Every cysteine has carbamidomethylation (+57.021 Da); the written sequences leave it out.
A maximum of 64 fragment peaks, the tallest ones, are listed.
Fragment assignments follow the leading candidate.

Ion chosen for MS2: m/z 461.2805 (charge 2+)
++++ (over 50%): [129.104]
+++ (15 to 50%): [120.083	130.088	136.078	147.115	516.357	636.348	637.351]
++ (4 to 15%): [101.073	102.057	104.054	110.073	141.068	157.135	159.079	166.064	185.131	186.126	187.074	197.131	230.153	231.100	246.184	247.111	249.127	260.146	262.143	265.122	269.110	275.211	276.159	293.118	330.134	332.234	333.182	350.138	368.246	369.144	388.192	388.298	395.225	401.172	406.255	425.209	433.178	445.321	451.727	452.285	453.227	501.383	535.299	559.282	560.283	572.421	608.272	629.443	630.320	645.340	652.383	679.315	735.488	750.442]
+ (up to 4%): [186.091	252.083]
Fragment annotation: 147.115 = y(1) +K, 275.211 = y(2) +K, 388.298 = y(3) +L, 501.383 = y(4) +I, 572.421 = y(5) +A, 735.488 = y(6) +Y, 368.246 = y(6)²⁺, 187.074 = b(2) +AD, 350.138 = b(3) +Y, 129.104 = y(1)-H2O, 130.088 = y(1)-NH3, 159.079 = a(2), 136.078 = immonium Y
Assignment: ADYAILKK [probable, 95%]
Mass error: +14.4 ppm | Share of listed intensity explained: 37% | Bond coverage: 6 of 7 | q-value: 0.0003 | Stretches of unproven order: A1-D2
Another precursor seems to contribute: TKVDDAITEMKK/3 at m/z 460.26, with 230.153 = b(2), 406.255 = y(3), 535.299 = y(4), 559.282 = b(5), 630.320 = b(6), 636.348 = y(5)

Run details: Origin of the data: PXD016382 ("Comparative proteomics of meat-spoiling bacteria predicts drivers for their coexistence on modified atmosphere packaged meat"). Sample conditions: material: bacterial cells; medium: meat simulation medium; time: exponential growth phase. Digestion protease: trypsin. The mass spectrometer used was Q Exactive HF-X, with HCD as the fragmentation method.